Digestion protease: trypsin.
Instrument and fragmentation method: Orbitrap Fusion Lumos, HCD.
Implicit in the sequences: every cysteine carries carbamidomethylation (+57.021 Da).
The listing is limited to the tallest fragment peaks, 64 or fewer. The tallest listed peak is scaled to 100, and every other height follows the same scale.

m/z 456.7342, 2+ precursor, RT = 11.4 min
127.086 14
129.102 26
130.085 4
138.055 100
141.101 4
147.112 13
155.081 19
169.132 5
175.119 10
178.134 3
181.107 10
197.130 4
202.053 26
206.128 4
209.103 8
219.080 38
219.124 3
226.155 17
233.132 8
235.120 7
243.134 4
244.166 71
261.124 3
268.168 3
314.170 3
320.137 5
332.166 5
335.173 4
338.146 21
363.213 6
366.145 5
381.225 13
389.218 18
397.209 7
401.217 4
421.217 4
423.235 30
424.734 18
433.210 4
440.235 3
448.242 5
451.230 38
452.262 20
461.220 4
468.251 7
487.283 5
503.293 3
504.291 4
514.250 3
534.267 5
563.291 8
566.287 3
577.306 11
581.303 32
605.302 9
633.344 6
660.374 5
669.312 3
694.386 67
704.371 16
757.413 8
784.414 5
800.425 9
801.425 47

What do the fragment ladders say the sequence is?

Charge 2+ and m/z 456.7342 put the neutral mass of the precursor at 911.454 Da.

The y series goes from the C-terminus, and its starting value is water plus a proton (19.018):
y1 147.112: +128.094 = K
y2 244.166: +97.054 = P
y3 381.225: +137.059 = H
y4 452.262: +71.037 = A
y5 581.303: +129.041 = E
y6 694.386: +113.083 = L/I
Going from the last y ion to the whole peptide (MH+): 218.08 = possibly A + M(+15.99), or M + S (order not shown)

b series, reading in from the N-terminus, initial value a proton (1.007):
b2 219.080: +218.073 = possibly A + M(+15.99), or M + S (order not shown)
b3 332.166: +113.086 = L/I
b ion 669.312: +337.146 = an open gap
The gap from the last b ion to the whole peptide (MH+, less water) is 225.14, which corresponds to possibly K + P (order not shown)

Sequence with mass gaps: <gap 218.073>LEAHPK. Mass does not tell L from I, so L stands for either.

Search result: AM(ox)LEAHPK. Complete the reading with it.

218.073: AM(ox), 218.073 by calculation
The peptide's calculated mass is 911.453 Da.

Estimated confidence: near certain
Annotation: y(1)-H2O = 129.102; y(1)-NH3 = 130.085; y(1) = 147.112; b(2)-CH4SO = 155.081; b(2) = 219.080; y(2)-H2O = 226.155; y(2) = 244.166; b(3)-CH4SO = 268.168; internal-LEA = 314.170; internal-EAH-H2O = 320.137; b(3) = 332.166; internal-EAH = 338.146; y(3)-H2O = 363.213; y(3) = 381.225; y(7)-CH4SO²⁺ = 389.218; b(4)-CH4SO = 397.209; y(7)²⁺ = 421.217; p-CH4SO²⁺ = 424.734; internal-LEAH = 451.230; y(4) = 452.262; y(5)-H2O = 563.291; y(5) = 581.303; b(6)-CH4SO = 605.302; b(6) = 669.312; y(6) = 694.386